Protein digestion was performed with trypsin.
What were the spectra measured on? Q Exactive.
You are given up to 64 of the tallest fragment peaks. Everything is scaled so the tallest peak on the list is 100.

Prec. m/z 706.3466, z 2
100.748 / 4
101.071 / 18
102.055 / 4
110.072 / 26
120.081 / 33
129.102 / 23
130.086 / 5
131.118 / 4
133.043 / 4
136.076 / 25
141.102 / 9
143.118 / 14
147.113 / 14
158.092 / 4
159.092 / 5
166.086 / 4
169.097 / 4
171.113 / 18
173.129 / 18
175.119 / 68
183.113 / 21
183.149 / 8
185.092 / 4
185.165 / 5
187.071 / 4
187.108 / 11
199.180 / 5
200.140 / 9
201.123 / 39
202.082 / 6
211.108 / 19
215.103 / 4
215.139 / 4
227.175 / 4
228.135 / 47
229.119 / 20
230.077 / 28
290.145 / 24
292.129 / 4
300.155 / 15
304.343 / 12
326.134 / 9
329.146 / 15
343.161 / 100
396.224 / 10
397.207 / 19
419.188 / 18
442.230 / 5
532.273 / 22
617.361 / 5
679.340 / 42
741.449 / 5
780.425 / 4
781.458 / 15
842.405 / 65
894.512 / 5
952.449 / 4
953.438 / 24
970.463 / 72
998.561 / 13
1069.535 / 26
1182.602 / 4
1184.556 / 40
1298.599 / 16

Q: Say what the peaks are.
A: y1 +R 175.12, y2 +D 290.15, y3 +E 419.19, y4 +L 532.27, y5 +F 679.34, y6 +Y 842.41, y7 +Q 970.46, y8 +V 1069.54, y9 +D 1184.56, y10 +N 1298.60, b2 +IN 228.14, b3 +D 343.16, b4 +V 442.23, y1-NH3 158.09, y7-H2O 952.45, y7-NH3 953.44, b2-NH3 211.11, b3-NH3 326.13, a2 200.14, int. DV-CO 187.11, int. ND-CO 202.08, int. DV 215.10, int. ND 230.08, int. QY 292.13, int. NDV 329.15, imm Q 101.07, imm E 102.06, imm F 120.08, imm Y 136.08

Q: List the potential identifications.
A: {"INDVQYFLEDR": "99%"}

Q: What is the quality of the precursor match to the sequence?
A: Calculated m/z 706.3462 implies an error of +0.5 ppm.